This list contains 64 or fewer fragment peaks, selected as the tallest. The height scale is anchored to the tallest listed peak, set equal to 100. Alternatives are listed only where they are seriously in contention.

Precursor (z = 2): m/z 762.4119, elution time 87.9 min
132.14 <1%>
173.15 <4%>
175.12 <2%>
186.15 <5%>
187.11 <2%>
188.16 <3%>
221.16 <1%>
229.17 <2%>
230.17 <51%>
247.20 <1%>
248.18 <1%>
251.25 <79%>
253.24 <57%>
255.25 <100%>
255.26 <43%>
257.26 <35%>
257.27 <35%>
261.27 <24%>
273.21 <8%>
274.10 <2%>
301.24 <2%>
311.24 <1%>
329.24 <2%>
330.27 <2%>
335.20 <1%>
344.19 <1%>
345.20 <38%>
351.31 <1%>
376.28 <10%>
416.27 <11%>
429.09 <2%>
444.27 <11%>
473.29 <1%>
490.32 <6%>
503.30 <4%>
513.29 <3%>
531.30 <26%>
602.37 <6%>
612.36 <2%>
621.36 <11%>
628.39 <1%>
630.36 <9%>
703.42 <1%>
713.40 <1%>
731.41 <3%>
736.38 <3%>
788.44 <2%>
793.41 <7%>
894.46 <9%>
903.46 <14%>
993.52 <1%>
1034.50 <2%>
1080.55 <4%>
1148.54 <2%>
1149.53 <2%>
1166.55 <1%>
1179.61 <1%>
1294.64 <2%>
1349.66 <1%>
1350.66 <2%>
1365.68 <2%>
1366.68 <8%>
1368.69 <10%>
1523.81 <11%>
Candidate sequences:
- (tmt)-DVSVTGDMNK(tmt): high
PTMs: a TMT 6/10/11-plex tag on the N-terminus and a TMT 6/10/11-plex tag on K10
Formula: C58[13C]8H112N14[15N]2O22S
Monoisotopic mass: 1522.8067 Da
Bonds covered: 9 of 9
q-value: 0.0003
Protein: Alpha-aminoadipic semialdehyde synthase, mitochondrial (A0A3Q2FFP1)
Location: 200-209
Taxon: Cyprinodon variegatus
Measured neutral mass: 1522.809 Da
Stretches of unproven order: none
Fragment annotation: [(230.17, "cleaved tag"), (345.20, "b1"), (531.30, "b3"), (903.46, "b7"), (621.36, "y3"), (1523.81, "precursor"), (416.27, "a2"), (444.27, "b2"), (376.28, "y1"), (894.46, "y6"), (630.36, "b4"), (793.41, "y5"), (602.37, "a4"), (490.32, "y2"), (503.30, "a3"), (1080.55, "y8"), (731.41, "b5"), (513.29, "b3-H2O"), (736.38, "y4"), (788.44, "b6"), (274.10, "internal-TGD"), (1148.54, "b9"), (612.36, "b4-H2O"), (1034.50, "b8"), (993.52, "y7"), (473.29, "y2-NH3"), (703.42, "a5"), (713.40, "b5-H2O")]

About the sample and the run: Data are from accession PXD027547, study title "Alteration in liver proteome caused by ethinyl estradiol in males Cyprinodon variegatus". Species: Cyprinodon variegatus. Experimental condition: run type: fraction series; material: liver; sex: male; TMT mix: 5 ethinyl estradiol 100 ng/L pools and 5 solvent control (DMSO) pools; time: 7 days exposure. The peptides come from proteins digested with trypsin. Source instrument: LTQ Orbitrap Elite.